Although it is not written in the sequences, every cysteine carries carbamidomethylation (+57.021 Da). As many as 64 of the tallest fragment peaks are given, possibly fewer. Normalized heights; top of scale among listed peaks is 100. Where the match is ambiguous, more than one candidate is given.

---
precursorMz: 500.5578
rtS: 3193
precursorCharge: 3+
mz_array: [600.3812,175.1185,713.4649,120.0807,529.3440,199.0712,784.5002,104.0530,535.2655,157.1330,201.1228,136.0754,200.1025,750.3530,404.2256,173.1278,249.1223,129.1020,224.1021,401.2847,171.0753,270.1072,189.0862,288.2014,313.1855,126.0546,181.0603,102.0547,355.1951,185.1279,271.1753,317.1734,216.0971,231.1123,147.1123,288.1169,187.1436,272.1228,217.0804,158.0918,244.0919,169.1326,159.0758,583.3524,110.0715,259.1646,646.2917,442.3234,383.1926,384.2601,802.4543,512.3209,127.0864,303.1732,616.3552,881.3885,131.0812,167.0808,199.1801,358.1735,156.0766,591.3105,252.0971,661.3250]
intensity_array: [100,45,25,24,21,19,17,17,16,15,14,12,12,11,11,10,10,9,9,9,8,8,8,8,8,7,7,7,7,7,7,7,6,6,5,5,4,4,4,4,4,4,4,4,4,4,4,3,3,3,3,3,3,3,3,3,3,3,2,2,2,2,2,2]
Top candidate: EFVGDAMSQMTQR
Confidence: confident
PTMs: none | Elemental formula: C61H98N18O22S2 | Theoretical neutral mass: 1498.6544 Da | Precursor mass error: -1.9 ppm | Cleavages seen: 6 of 12 | Protein: Elongation factor G (fusA, A0AA87NUB7) | Order taken from the database: E1-A6, S8-Q9
Ions assigned:
ion	m/z
a_1	102.05
M immonium	104.05
F immonium	120.08
y_1-17	158.09
y_1	175.12
internal GDA	244.09
a_2	249.12
internal VGD	272.12
y_2	303.17
b_3-18	358.17
y_3	404.23
y_4	535.27
y_5-17	646.29
y_6	750.35
y_7	881.39

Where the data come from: The sample: material: cell pellet. The proteins had been digested by trypsin. Instrument: Q Exactive.